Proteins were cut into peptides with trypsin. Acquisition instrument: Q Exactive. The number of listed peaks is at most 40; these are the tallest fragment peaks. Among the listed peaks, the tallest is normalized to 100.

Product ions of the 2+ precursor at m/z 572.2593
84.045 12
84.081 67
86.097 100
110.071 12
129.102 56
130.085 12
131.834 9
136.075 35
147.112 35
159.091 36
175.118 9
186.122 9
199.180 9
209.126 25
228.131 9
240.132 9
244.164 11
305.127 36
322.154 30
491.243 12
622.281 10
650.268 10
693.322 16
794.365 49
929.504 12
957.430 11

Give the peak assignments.
147.112 y1 +K, 491.243 y5, 622.281 y6 +M, 693.322 y7 +A, 794.365 y8 +T, 957.430 y9 +Y, 129.102 y1-H2O, 130.085 y1-NH3, 322.154 a2, 84.045 imm(E-H2O), 84.081 imm(K-NH3), 136.075 imm(Y), 159.091 imm(W)

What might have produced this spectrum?
WYTAMSAGEK [firm, 99%]

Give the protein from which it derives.
AP-1 complex subunit sigma-1 (APS1, P35181), residues 21 to 30.

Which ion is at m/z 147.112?
At m/z 147.112: y1, corresponding to the last residue (K), charge 1+.

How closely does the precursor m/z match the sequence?
The theoretical m/z is 572.2606, which gives an error of -2.3 ppm.

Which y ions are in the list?
y1, y5, y6, y7, y8 and y9.